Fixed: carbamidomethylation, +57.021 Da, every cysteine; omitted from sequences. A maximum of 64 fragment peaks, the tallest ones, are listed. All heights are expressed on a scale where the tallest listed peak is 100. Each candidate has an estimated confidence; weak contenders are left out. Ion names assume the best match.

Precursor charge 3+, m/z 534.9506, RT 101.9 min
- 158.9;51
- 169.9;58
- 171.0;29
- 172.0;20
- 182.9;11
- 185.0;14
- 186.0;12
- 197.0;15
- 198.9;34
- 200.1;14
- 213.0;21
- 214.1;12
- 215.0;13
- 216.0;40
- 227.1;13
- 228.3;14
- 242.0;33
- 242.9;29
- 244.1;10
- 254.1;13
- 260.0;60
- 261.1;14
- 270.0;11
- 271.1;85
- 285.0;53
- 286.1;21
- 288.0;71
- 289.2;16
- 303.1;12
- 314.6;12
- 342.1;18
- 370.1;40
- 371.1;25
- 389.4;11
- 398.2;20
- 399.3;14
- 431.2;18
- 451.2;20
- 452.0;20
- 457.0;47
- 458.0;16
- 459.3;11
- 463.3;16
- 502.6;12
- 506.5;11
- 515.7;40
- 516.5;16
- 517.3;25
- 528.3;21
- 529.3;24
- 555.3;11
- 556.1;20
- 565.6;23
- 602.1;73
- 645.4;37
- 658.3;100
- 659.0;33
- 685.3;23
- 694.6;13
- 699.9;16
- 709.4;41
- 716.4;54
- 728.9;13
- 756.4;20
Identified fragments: 645.4 y(5), 451.2 y(8)^2 +AGK, 515.7 y(9)^2 +E, 565.6 y(10)^2 +V, 658.3 y(12)^2 +AD, 288.0 b(2) +WT, 728.9 b(13)^2, 555.3 b(5)-18, 260.0 a(2), 158.9 imm. W
Potential peptides:
1. WTADVEAGKWLQAK | near certain, 99%
Modifications: none
Formula: C74H111N19O21
Calculated monoisotopic mass: 1601.8202 Da
Error: +6.1 ppm
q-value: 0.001
Protein's organism: Escherichia coli
Observed mass: 1601.830 Da
Residues whose order the peaks leave open: W1-T2, A3-D4, A7-K9, W10-A13

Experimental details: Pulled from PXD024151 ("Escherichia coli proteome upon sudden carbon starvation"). Sample species: Escherichia coli. Sample conditions: material: cells. Proteolysis was carried out with trypsin. Instrument: LTQ Orbitrap Elite; fragmentation: CID. Fragment masses are of low resolution, good to about 0.5 m/z.